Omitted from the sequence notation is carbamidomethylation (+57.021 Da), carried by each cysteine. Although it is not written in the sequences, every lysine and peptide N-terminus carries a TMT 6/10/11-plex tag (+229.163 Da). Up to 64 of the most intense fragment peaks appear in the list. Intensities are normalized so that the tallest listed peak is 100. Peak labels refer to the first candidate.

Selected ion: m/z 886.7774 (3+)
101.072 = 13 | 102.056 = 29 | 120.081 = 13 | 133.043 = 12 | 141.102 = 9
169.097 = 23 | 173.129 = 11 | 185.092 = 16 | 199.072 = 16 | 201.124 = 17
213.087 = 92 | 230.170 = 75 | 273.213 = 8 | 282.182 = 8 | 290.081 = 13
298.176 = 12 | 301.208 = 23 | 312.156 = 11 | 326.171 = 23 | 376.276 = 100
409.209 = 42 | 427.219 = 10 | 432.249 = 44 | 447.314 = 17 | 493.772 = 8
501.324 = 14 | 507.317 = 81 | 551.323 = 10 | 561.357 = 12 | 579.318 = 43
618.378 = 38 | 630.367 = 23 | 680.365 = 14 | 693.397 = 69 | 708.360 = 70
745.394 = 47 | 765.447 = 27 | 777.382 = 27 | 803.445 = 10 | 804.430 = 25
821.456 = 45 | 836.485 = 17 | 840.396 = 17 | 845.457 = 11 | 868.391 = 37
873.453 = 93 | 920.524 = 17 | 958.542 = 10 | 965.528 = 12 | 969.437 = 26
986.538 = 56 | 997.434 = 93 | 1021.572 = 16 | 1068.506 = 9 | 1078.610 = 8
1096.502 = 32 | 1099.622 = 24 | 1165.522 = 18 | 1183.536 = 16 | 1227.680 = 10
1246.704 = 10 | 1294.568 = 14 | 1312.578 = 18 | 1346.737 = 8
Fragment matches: 376.276 is y1+ +K | 507.317 is y2+ +M | 693.397 is y3+ +W | 821.456 is y4+ +Q | 920.524 is y5+ +V | 1021.572 is y6+ +T | 1346.737 is y9+ +PDI | 301.208 is b1+ +A | 432.249 is b2+ +M | 579.318 is b3+ +F | 708.360 is b4+ +E | 868.391 is b5+ +C | 997.434 is b6+ +E | 1096.502 is b7+ +V | 1183.536 is b8+ +S | 1312.578 is b9+ +E | 803.445 is y4-H2O+ | 804.430 is y4-NH3+ | 1165.522 is b8-H2O+ | 1294.568 is b9-H2O+ | 273.213 is a1+ | 551.323 is a3+ | 680.365 is a4+ | 840.396 is a5+ | 969.437 is a6+ | 1068.506 is a7+ | 173.129 is int(TV-CO) | 185.092 is int(PD-CO) | 201.124 is int(TV) | 213.087 is int(PD) | 290.081 is int(EC) | 326.171 is int(PDI) | 427.219 is int(PDIT) | 101.072 is imm(Q) | 102.056 is imm(E) | 120.081 is imm(F) | 133.043 is imm(C(cam)) | 230.170 is tag ion
Matches:
- AMFECEVSEPDITVQWMK	99%
Modified residues: only the fixed ones; Theoretical neutral mass: 2657.2945 Da; Precursor mass error: +6.0 ppm; Matched intensity: 67%; Protein: Titin (Ttn, A2ASS6); Protein's organism: Mus musculus; Precursor neutral mass: 2657.310 Da; Order not shown by the fragments: P10-I12
Probable second peptide in the scan: GTLEDQIIQANPALEAFGNAK/3 at m/z 886.83, with 447.314 is y2+ | 501.324 is b3+ | 561.357 is y3+ | 618.378 is y4+ | 630.367 is b4+ | 745.394 is b5+ | 765.447 is y5+ | 836.485 is y6+ | 873.453 is b6+ | 965.528 is y7+ | 986.538 is b7+ | 1078.610 is y8+ | 1099.622 is b8+ | 1227.680 is b9+ | 1246.704 is y10+

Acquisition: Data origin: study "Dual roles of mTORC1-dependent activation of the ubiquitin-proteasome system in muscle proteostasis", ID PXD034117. Material from Mus musculus was analysed. Conditions of this sample: material: skeletal muscle. Protease: trypsin. The mass spectrometer was Q Exactive HF.